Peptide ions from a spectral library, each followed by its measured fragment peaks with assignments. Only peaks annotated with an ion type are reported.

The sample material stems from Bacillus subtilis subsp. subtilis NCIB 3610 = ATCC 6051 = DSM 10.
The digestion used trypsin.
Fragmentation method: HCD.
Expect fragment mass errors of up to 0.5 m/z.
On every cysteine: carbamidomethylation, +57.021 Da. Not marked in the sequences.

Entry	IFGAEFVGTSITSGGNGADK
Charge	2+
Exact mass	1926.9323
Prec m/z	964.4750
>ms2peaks
#1 233.28 = 31 a2
#2 261.14 = 18 b2
#3 318.17 = 37 b3
#4 361.16 = 11 a4
#5 371.11 = 10 b4-H2O
#6 389.13 = 12 b4
#7 390.12 = 15 y4
#8 490.19 = 14 a5
#9 500.30 = 7 b5-H2O
#10 504.10 = 20 y5
#11 518.20 = 14 b5
#12 561.17 = 14 y6
#13 562.27 = 6 y6 13C
#14 618.16 = 28 y7
#15 619.18 = 8 y7 13C
#16 637.17 = 15 a6
#17 665.25 = 13 b6
#18 705.15 = 29 y8
#19 706.11 = 7 y8 13C
#20 736.23 = 6 a7
#21 764.33 = 6 b7
#22 919.41 = 15 y10
#23 1006.38 = 25 y11
#24 1007.40 = 8 y11 13C
#25 1107.47 = 19 y12
#26 1108.47 = 7 y12 13C
#27 1164.54 = 100 y13
#28 1165.59 = 33 y13 13C
END
Estimated confidence: secure

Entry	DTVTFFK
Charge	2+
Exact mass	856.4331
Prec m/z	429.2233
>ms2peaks
#1 217.16 = 35 b2
#2 276.18 = 10 y2-H2O
#3 294.18 = 67 y2
#4 298.19 = 15 b3-H2O
#5 316.13 = 3 b3
#6 399.11 = 5 b4-H2O
#7 420.34 = 8 p-H2O²⁺
#8 441.18 = 34 y3
#9 442.10 = 7 y3 13C
#10 524.20 = 3 y4-H2O
#11 542.16 = 100 y4
#12 543.19 = 17 y4 13C
#13 641.19 = 81 y5
#14 642.19 = 22 y5 13C
#15 742.32 = 3 y6
END
Estimated confidence: secure